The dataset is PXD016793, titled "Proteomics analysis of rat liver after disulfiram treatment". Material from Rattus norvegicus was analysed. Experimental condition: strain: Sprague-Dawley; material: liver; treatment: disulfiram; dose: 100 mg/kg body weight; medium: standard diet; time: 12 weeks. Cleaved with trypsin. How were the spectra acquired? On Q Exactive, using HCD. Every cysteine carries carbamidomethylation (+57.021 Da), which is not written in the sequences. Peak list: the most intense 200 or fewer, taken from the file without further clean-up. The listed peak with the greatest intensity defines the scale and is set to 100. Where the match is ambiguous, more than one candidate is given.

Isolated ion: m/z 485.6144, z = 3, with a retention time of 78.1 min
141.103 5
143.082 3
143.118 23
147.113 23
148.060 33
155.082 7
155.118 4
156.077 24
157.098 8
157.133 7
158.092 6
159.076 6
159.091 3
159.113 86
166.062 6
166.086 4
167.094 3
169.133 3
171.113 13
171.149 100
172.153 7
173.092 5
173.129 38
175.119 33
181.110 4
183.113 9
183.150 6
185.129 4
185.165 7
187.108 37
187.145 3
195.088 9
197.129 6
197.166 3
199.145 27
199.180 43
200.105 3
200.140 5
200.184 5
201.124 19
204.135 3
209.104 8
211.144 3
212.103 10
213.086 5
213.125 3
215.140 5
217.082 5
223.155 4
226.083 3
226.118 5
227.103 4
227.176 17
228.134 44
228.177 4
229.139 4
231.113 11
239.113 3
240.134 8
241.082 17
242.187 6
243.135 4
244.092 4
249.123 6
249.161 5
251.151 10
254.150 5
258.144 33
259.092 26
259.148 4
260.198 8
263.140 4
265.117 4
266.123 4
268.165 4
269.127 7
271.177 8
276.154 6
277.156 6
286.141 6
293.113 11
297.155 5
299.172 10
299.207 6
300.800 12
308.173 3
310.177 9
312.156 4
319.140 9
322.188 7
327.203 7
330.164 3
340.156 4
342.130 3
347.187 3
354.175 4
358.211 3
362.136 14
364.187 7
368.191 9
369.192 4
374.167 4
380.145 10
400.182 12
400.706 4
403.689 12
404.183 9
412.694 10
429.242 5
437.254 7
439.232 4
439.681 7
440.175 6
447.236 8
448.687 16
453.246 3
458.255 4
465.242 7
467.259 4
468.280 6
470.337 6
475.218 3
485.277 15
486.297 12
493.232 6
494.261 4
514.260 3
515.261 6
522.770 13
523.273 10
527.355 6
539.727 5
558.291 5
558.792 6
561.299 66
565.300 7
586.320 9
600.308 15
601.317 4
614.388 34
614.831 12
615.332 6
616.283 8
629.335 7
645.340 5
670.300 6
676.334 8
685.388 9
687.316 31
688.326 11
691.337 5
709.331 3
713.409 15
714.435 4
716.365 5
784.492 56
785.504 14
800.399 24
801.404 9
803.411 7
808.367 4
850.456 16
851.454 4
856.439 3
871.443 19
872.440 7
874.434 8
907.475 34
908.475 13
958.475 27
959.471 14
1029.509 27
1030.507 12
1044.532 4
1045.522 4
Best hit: LLLAHGHLYYVR [good]
Chemical formula: C70H107N19O15 | Bond coverage: 9 of 11
Ions assigned: a2 = 199.18, y7 = 907.48, y1 = 175.12, b2 = 227.18, y6 = 850.46, y5 = 713.41, y4 = 600.31, y7 M+1 = 908.48, y8 2+ = 522.77, y10 2+ = 614.83, y8 2+ M+1 = 523.27, y3 = 437.25, y9 2+ M+1 = 558.79, y10 2+ M+1 = 615.33, y1-NH3 = 158.09, y9 2+ = 558.29, a2 M+1 = 200.18, y6 M+1 = 851.45, y8 = 1044.53, b2 M+1 = 228.18, y8-NH3 2+ = 514.26
Probable second peptide in the scan: SVAVSGPLLK (2+, m/z 485.80): y1 = 147.11, b2 = 187.11, b3 = 258.14, y2 = 260.20, y4 = 470.34, y5 = 527.36, y6 = 614.39, y8 = 784.49